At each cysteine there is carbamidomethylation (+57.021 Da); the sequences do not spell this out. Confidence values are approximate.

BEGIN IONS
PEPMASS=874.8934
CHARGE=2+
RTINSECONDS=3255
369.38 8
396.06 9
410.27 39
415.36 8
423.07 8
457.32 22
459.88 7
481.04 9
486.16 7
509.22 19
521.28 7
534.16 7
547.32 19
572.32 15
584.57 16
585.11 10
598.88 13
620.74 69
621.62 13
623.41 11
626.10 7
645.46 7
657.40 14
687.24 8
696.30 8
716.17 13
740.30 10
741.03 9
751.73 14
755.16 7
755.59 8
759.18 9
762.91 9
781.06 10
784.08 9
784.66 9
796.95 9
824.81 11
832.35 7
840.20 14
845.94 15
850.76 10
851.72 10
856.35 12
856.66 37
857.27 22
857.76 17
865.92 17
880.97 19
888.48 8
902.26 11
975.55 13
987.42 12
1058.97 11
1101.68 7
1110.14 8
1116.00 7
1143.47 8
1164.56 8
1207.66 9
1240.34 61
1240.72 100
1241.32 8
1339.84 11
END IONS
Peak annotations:
y4	457.32
y5 +D	572.32
y6 +D	687.24
y9 +DGK	987.42
y11 +GV	1143.47
y12 +P	1240.72
y12 2+	620.74
y13 +V	1339.84
b3 +MDY	410.27
b4 +V	509.22
b6-H2O	645.46
p-H2O 2+	865.92
Leading candidate: MDYVPGVDGKDDGQPR (prob. 99%)
Modifications: none
Elemental formula: C73H113N21O27S
Monoisotopic mass: 1747.7835 Da
Precursor error: -6.5 ppm
Source protein: NAD-dependent epimerase/dehydratase domain-containing protein (AB1Y20_002882, A0AB34J9V3)
Protein's organism: Prymnesium parvum
Observed mass: 1747.772 Da

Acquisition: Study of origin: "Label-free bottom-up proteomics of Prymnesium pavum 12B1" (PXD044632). Species: Prymnesium parvum. The proteins were cleaved with trypsin. Instrument: Orbitrap Fusion (fragmentation by CID). MS2 resolution: low (0.5 m/z tolerance).